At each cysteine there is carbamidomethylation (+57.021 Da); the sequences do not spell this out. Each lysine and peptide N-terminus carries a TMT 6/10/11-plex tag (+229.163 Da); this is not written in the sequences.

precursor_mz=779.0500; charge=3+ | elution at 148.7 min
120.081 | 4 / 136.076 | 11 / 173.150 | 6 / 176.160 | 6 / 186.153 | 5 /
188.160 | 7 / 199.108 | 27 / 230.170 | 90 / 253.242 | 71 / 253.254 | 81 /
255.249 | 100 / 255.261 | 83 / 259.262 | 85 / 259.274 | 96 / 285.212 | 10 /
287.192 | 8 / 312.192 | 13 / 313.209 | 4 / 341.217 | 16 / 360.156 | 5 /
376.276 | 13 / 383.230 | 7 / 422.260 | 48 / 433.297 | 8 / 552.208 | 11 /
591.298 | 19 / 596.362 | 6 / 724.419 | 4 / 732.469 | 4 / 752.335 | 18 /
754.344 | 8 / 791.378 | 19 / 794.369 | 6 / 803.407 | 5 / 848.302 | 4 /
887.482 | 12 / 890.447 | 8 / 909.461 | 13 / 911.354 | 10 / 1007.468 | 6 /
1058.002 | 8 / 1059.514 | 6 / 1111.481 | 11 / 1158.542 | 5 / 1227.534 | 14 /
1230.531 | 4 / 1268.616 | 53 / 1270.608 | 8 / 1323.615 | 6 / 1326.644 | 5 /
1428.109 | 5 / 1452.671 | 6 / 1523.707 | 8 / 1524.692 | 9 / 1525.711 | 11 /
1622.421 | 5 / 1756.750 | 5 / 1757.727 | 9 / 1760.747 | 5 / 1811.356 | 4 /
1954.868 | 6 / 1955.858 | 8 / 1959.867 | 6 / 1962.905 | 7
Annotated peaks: y1 +K = 376.276; y2 +G = 433.297; y3 +Y = 596.362; y4 +Q = 724.419; y5 +Y = 887.482; y8 +PFD(na) = 1268.616; b14 = 1959.867; y6-NH3 = 1007.468; b3-CH4SO = 591.298; b5-CH4SO = 791.378; b6-CH4SO = 890.447; immonium F = 120.081; immonium Y = 136.076; intact tag = 230.170
Proposed peptide: M(ox)YDAEVIPFDYQYGK plus a sodium ion in place of a proton (+21.982 Da), site not determined
Est. probability: 40%
Precursor neutral mass: 2334.128 Da

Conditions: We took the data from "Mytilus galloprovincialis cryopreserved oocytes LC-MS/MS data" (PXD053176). The sample comes from Mytilus galloprovincialis. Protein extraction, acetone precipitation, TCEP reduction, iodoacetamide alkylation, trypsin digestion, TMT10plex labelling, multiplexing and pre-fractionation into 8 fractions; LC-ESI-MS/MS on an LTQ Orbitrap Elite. The sample: material: oocytes; multiplexed conditions: seawater control, DMSO 1.5 M, ethylene glycol 1.5 M, each cryoprotectant with flash freezing or monitored slow freezing; fraction: 5. Enzymatic digestion was performed using trypsin. Which instrument? LTQ Orbitrap Elite.